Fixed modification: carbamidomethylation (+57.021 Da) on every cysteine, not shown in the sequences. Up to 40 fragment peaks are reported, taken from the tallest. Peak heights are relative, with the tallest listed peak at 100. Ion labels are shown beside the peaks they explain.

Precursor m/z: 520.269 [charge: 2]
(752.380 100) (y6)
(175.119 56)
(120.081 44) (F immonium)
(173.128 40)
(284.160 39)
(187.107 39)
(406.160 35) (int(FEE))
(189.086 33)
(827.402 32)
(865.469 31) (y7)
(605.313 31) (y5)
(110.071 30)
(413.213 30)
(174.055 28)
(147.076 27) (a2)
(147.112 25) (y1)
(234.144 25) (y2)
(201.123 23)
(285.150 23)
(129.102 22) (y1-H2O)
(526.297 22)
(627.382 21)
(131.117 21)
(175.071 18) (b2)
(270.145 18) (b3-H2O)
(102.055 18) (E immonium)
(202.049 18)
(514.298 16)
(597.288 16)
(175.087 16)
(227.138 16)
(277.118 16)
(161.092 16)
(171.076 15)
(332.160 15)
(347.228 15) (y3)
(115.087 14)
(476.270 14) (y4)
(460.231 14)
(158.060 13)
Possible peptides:
1. SSIFEEISK	0.99
PTMs: none | Formula: C46H74N10O17 | Monoisotopic mass: 1038.5233 Da | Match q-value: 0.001 | Taxon: Homo sapiens | Stretches of unproven order: none

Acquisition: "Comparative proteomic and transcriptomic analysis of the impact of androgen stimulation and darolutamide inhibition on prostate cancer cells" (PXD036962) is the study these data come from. The sample under study is from Homo sapiens. Experimental condition: strain: VCaP; material: prostate cancer cell line. The proteins were cleaved with trypsin. Tandem mass spectra were obtained on Q Exactive Plus by means of HCD fragmentation.